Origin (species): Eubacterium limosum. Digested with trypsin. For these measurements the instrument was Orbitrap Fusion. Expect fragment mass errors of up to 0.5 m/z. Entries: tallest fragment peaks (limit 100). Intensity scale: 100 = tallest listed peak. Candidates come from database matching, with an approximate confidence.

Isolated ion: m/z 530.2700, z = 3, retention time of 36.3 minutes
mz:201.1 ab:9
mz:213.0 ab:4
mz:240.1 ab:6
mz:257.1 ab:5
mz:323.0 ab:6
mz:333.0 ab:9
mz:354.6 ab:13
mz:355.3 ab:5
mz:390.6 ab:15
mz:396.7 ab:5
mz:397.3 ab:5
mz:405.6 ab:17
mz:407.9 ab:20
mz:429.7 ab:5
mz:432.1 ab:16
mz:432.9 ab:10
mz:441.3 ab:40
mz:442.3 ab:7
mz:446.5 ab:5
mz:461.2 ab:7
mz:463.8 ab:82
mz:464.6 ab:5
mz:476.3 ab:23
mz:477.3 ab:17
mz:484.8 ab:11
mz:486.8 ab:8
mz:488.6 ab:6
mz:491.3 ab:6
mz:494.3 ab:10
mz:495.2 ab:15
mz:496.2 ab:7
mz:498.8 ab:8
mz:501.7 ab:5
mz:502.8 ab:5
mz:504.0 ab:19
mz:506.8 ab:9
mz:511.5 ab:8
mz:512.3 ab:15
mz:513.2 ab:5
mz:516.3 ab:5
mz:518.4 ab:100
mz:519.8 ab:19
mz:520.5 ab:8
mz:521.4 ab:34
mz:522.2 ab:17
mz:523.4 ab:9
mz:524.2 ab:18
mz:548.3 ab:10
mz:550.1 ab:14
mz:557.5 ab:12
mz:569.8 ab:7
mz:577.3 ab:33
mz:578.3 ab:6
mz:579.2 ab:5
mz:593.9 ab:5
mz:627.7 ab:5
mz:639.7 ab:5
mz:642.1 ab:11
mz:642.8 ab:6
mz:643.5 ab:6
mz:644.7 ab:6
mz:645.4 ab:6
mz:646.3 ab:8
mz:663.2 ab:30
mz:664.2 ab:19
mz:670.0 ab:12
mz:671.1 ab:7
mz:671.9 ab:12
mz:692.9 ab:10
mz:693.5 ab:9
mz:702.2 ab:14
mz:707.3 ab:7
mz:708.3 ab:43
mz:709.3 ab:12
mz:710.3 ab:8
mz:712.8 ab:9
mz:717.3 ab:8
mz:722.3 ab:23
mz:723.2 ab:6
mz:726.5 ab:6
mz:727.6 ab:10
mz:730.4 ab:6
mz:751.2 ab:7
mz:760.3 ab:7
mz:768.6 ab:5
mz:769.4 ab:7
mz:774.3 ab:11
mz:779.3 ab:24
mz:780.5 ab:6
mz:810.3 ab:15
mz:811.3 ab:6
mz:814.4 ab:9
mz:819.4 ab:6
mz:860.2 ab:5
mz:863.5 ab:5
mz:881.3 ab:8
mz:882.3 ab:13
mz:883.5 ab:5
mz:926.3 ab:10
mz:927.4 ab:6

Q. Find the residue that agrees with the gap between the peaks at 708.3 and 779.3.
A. Gap 71.0: alanine (A), residue mass 71.0.

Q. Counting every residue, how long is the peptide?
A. A total of 14 residues.

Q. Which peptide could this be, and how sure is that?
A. ADTYVIFAMTDITK (firm)

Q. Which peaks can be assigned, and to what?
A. 354.6 is y6(2+), 405.6 is b7(2+), 432.1 is b8-18(2+), 441.3 is b8(2+), 463.8 is y8(2+), 476.3 is y4, 506.8 is b9(2+), 548.3 is b10-18(2+), 550.1 is b5, 557.5 is b10(2+), 569.8 is y10(2+), 577.3 is y5, 578.3 is y5 iso1, 663.2 is b6, 708.3 is y6, 709.3 is y6 iso1, 712.8 is b13-18(2+), 722.3 is b13(2+), 779.3 is y7, 780.5 is y7 iso1, 810.3 is b7, 811.3 is b7 iso1, 881.3 is b8, 926.3 is y8, 927.4 is y8 iso1